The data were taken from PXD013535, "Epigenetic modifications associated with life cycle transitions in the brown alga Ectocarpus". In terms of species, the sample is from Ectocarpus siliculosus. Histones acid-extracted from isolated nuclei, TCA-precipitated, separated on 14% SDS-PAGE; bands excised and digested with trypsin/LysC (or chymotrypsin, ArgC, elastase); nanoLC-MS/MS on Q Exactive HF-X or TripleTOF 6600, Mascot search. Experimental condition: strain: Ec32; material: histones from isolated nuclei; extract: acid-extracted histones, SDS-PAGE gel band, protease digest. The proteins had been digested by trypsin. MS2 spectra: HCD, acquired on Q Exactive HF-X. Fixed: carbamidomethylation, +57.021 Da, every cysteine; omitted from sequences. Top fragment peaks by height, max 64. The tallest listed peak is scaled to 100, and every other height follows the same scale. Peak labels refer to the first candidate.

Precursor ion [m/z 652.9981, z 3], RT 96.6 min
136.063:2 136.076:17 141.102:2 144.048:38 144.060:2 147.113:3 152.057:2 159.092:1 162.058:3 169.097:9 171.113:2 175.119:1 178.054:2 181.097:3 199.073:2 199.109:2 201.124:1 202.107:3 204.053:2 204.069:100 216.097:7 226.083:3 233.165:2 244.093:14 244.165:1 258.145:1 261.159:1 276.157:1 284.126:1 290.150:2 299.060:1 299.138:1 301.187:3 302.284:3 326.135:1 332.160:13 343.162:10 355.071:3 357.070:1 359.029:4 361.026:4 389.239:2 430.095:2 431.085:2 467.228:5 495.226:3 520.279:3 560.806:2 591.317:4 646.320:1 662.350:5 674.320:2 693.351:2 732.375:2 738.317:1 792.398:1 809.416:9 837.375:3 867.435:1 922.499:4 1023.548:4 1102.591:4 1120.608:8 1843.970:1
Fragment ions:
  147.113 y1
  276.157 y2
  389.239 y3
  520.279 y4
  591.317 y5
  662.350 y6
  809.416 y7
  922.499 y8
  1023.548 y9
  1120.608 y10
  560.806 y10++
  244.093 b2
  343.162 b3
  674.320 b6
  837.375 b7
  258.145 y2-H2O
  792.398 y7-NH3
  1102.591 y10-H2O
  226.083 b2-H2O
  326.135 b3-NH3
  216.097 a2
  646.320 a6
  290.150 FAA internal
  332.160 PAY internal
  495.226 PAYY internal
  136.076 Y immonium
Assignment: NEVPAYYPTLFAAMLEK - 99%
Chemical formula: C92H137N19O26S
Error: +1.1 ppm
Intensity explained: 37%
Bonds covered: 13 of 16
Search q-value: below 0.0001
Organism: Ectocarpus siliculosus
Stretches of unproven order: N1-E2, P4-Y6